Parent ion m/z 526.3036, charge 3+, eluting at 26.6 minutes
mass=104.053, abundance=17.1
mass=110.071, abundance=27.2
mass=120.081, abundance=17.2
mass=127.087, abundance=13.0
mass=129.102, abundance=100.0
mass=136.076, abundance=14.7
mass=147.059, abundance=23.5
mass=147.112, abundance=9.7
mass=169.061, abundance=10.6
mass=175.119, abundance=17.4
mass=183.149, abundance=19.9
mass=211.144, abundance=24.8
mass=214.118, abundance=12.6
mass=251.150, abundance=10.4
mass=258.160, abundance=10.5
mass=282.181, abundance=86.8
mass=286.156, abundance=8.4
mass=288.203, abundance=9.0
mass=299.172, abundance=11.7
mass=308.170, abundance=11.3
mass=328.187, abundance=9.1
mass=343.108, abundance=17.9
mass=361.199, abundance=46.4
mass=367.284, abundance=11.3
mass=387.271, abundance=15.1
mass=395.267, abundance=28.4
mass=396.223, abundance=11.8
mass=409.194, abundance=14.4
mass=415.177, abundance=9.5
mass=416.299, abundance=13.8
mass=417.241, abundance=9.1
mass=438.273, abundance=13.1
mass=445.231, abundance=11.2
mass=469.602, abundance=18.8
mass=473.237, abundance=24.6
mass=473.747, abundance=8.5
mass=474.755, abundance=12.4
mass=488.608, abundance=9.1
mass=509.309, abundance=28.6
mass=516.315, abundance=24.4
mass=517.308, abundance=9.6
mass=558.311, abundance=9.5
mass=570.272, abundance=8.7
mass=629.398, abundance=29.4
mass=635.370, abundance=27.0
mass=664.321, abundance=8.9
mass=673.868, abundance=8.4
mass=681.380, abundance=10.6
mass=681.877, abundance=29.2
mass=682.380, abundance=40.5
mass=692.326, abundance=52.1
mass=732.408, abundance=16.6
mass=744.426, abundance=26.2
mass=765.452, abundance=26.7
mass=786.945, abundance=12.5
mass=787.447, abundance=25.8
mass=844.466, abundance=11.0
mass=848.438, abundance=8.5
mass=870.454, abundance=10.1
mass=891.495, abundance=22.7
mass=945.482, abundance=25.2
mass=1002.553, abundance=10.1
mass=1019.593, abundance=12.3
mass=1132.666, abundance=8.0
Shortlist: {"IGHHLKFDLEVLR": "99%"}
PTMs: none; Molecular formula: C73H117N21O18; Calculated monoisotopic mass: 1575.8885 Da; Mass error: +0.3 ppm; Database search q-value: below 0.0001; From protein: DNA polymerase I (polA, B2UNN5); Protein positions: 433-445; Neutral mass: 1575.889 Da; Residues the ladder does not order: none
Annotated peaks: 110.071 [H immonium] | 120.081 [F immonium] | 175.119 [y1] | 288.203 [y2] | 308.170 [b3] | 387.271 [y3] | 417.241 [b7++] | 445.231 [b4] | 469.602 [y11+++] | 474.755 [b8++] | 488.608 [y12+++] | 516.315 [y4] | 558.311 [b5] | 629.398 [y5] | 635.370 [y10++] | 732.408 [y12++] | 744.426 [y6] | 891.495 [y7] | 1002.553 [y8-NH3] | 1019.593 [y8] | 1132.666 [y9]

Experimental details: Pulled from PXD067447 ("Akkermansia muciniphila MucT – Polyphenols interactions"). Organism of origin: Akkermansia muciniphila ATCC BAA-835. Peptides were generated by digestion with trypsin. Tandem mass spectra were obtained on Orbitrap Exploris 480 by means of HCD fragmentation.